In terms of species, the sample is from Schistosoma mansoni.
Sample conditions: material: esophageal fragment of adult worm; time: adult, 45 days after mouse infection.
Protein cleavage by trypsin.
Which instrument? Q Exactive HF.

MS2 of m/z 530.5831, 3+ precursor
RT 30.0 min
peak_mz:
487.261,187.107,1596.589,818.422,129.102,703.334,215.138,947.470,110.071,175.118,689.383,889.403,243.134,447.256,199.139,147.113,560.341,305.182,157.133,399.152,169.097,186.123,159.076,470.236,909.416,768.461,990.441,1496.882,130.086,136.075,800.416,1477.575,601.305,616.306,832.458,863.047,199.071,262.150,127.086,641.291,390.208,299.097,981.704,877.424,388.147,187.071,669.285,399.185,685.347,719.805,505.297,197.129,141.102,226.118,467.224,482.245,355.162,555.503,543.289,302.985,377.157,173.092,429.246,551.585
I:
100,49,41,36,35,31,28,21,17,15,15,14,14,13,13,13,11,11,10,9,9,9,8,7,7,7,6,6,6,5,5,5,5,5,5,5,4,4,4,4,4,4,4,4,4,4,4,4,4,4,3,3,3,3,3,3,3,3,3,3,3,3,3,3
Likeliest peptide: VDNSALTGESEPQSR
Confidence in the match: almost certain
Alternatives: none in contention
Modifications: none
Chemical formula: C63H104N20O28
Theoretical neutral mass: 1588.7329 Da
Error: -3.4 ppm
Matched intensity: 36%
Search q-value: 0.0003
Observed mass: 1588.727 Da
Labelled peaks:
* 487.261 = y4
* 187.107 = a2
* 703.334 = y6
* 175.118 = y1
* 889.403 = y8
* 399.152 = b4-NH3
* 470.236 = y4-NH3
* 990.441 = y9
* 616.306 = y5
* 262.150 = y2
* 390.208 = y3
* 388.147 = int DNSA
* 355.162 = int EPQ